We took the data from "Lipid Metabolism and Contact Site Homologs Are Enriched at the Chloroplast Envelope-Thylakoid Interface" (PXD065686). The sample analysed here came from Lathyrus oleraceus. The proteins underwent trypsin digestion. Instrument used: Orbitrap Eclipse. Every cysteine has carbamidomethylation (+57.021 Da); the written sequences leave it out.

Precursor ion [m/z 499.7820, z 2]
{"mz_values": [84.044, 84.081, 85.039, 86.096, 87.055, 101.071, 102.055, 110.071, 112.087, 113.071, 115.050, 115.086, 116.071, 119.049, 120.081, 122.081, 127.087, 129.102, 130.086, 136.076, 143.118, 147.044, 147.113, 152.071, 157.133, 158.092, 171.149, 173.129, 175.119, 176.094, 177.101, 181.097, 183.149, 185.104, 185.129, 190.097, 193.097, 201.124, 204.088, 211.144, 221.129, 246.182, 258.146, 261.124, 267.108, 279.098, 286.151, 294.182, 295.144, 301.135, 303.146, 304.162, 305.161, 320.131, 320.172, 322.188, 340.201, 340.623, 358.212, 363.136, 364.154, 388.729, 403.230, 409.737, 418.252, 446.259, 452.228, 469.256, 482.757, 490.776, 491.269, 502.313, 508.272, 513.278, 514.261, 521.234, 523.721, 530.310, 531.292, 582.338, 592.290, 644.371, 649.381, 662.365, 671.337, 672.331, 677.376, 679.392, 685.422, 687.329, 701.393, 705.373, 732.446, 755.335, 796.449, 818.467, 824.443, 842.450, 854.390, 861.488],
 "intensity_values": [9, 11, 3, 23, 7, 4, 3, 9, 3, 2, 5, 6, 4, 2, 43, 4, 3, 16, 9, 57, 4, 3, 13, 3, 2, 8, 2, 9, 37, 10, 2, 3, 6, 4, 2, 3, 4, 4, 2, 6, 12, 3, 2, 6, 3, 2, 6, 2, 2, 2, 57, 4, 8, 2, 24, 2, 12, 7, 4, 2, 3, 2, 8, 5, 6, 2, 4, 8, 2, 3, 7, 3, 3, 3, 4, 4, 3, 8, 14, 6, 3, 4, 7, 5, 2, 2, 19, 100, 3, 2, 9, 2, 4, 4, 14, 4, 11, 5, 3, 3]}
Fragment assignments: 175.12: y1 +R, 322.19: y2 +F, 469.26: y3 +F, 582.34: y4 +L, 679.39: y5 +P, 340.20: y5++, 418.25: y6++ +R, 320.17: b2 +YR, 530.31: b4 +PL, 677.38: b5 +F, 824.44: b6 +F, 158.09: y1-NH3, 305.16: y2-NH3, 452.23: y3-NH3, 662.37: y5-NH3, 818.47: y6-NH3, 409.74: y6-NH3++, 303.15: b2-NH3, 513.28: b4-NH3, 502.31: a4, 649.38: a5, 796.45: a6, 490.78: p-H2O++, 491.27: p-NH3++, 183.15: int PL-CO, 211.14: int PL, 295.14: int FF, 358.21: int PLF, 86.10: immonium L/I, 112.09: immonium R-NH3, 120.08: immonium F, 136.08: immonium Y
Sequence: YRPLFFR
Confidence: 0.99
Modified residues: none | Precursor mass error: -0.3 ppm | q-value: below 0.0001 | Observed mass: 997.549 Da | Residues the ladder does not order: none